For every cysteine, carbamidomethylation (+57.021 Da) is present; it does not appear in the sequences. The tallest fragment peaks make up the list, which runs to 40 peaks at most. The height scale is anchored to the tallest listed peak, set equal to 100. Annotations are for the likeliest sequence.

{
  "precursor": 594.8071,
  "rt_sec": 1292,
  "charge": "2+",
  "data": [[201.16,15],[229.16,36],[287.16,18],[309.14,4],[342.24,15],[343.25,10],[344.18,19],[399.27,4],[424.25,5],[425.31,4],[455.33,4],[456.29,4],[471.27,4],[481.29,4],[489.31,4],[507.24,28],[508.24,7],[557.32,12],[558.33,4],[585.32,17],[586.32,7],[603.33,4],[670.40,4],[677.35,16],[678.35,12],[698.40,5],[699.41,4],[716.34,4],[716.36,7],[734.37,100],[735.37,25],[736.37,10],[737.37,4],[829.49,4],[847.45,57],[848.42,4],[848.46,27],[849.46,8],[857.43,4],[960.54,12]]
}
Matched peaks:
201.16,a2
229.16,b2
287.16,y2
342.24,b3
344.18,y3
424.25,y8++
455.33,b4
489.31,y4-H2O
507.24,y4
508.24,y4 13C
677.35,y6
716.36,y7-H2O
734.37,y7
735.37,y7 13C
829.49,y8-H2O
847.45,y8
848.42,y8 13C
960.54,y9
Assignment: DIIIGGLYGHM (secure, 99%)
Modified residues: none; Molecular formula: C54H85N13O15S; Calculated monoisotopic mass: 1187.6009 Da; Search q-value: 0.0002; Source protein: Endopolyphosphatase (PPN1, Q04119); Residues: 353-363; Observed mass: 1187.600 Da; Order taken from the database: D1-I2, G6-L7, H10-M11

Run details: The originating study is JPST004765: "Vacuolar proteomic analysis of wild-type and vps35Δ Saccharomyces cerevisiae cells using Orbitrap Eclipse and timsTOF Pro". The sample under study is from Saccharomyces cerevisiae. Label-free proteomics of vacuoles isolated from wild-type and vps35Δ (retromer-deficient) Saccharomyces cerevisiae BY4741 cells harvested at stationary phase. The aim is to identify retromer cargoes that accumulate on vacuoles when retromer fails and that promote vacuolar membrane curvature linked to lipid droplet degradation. Peptides were produced with trypsin as the protease. MS2 resolution: low (0.5 m/z tolerance).